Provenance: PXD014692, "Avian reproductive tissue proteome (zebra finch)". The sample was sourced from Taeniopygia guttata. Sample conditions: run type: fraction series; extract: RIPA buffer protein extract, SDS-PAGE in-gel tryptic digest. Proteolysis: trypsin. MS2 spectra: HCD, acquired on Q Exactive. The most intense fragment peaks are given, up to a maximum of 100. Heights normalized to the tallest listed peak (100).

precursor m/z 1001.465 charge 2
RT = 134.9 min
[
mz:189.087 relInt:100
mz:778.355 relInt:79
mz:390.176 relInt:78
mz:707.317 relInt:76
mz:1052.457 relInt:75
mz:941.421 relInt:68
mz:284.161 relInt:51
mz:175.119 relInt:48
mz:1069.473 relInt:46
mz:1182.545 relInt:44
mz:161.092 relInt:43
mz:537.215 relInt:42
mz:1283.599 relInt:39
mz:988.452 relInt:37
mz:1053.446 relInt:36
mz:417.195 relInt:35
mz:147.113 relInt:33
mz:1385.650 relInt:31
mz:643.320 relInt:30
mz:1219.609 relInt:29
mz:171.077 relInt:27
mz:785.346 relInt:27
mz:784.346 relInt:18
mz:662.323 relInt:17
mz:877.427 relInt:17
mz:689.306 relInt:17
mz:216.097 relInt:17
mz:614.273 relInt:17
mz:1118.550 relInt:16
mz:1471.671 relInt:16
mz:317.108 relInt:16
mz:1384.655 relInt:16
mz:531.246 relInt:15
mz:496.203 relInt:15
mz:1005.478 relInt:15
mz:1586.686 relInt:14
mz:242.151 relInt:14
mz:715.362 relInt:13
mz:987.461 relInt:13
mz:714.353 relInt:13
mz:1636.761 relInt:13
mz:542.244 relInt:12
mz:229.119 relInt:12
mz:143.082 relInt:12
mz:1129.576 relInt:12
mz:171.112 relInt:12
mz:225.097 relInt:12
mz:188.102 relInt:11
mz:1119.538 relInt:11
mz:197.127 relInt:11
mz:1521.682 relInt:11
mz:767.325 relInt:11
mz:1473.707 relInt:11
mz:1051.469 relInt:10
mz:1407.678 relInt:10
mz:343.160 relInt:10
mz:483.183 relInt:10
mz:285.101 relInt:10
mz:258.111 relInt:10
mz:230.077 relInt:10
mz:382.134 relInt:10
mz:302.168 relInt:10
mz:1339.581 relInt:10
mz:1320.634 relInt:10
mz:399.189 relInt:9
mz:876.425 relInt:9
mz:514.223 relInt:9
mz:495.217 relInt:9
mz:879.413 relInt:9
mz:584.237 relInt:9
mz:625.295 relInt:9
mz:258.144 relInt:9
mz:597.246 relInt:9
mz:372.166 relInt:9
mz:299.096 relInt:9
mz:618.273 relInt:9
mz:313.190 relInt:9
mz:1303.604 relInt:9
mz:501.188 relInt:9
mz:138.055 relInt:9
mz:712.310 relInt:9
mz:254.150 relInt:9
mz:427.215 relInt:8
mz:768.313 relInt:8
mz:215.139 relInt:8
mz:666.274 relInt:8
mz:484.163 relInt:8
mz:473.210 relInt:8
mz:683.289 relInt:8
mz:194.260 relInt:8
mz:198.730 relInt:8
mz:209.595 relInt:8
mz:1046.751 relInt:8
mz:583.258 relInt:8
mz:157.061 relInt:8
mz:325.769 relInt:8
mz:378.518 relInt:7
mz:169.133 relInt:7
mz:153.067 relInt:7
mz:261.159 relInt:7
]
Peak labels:
y3: 390.176
y4: 537.215
y6: 707.317
y7: 778.355
y8: 941.421
y9: 1069.473
y10: 1182.545
y11: 1283.599
y12: 1384.655
y13: 1471.671
b2: 189.087
b3: 302.168
b4: 417.195
b5: 531.246
b6: 618.273
y3-H2O: 372.166
y4-CH4SO: 473.210
y6-CH4SO: 643.320
y6-H2O: 689.306
y7-CH4SO: 714.353
y9-CH4SO: 1005.478
y9-H2O: 1051.469
y9-NH3: 1052.457
y11-CH4SO: 1219.609
y15-CH4SO: 1636.761
b2-H2O: 171.077
b3-H2O: 284.161
b4-H2O: 399.189
b5-NH3: 514.223
a2: 161.092
int. GL: 171.112
int. TI-H2O: 197.127
int. TI: 215.139
int. HS: 225.097
int. ID: 229.119
int. DN: 230.077
int. IQ: 242.151
int. M(+15.99)H: 285.101
int. DNS-H2O: 299.096
int. DNS: 317.108
int. IDN: 343.160
Matches: {"STIDNSTTIQYAGLM(+15.99)HSF": "confident, 99%"}
Chemical formula: C86H132N22O31S
Calculated monoisotopic mass: 2000.9150 Da
Matched intensity: 60%
Bonds covered: 13 of 17
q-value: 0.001
Protein match: Dynein light chain roadblock (B5FZN6)
Protein positions: 32-49
Cleavage: one end was not made by the enzyme